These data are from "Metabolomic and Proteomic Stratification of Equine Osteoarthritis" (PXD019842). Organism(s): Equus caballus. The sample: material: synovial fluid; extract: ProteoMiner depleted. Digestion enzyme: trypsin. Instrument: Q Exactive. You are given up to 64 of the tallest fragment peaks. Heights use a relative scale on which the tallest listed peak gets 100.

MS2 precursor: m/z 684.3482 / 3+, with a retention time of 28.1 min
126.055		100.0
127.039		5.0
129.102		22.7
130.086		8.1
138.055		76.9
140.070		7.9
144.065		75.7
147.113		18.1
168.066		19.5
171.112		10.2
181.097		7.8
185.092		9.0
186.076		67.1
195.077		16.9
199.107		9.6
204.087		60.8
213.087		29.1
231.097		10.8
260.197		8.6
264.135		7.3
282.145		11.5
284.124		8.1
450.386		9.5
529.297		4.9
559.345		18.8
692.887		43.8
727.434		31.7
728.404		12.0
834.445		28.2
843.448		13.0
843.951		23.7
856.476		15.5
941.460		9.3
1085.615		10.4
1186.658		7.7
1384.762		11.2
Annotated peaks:
147.113  y1 +K
260.197  y2 +L
559.345  y5 +PTT
727.434  y7 +PA
856.476  y8 +E
1085.615  y10 +TK
1186.658  y11 +T
1384.762  y13 +PT
692.887  y13^2
728.404  y14^2 +A
231.097  b2 +ET
129.102  y1-H2O
130.086  y1-NH3
213.087  b2-H2O
284.124  b3-H2O
941.460  b9-H2O
138.055  oxonium HexNAc fragment
144.065  oxonium HexNAc fragment
168.066  oxonium HexNAc-2H2O
186.076  oxonium HexNAc-H2O
204.087  oxonium HexNAc
843.448  Y0^2
171.112  int PT-CO
181.097  int PT-H2O
199.107  int PT
529.297  int PTTTK
843.951  Y0^2 M+1
Best match: ETAPTTTKEPAPTTLK with O-linked sugar of composition HexNAc1Hex1 (+365.132 Da); the site is not settled
How sure: probable, 90%
Observed mass: 2050.023 Da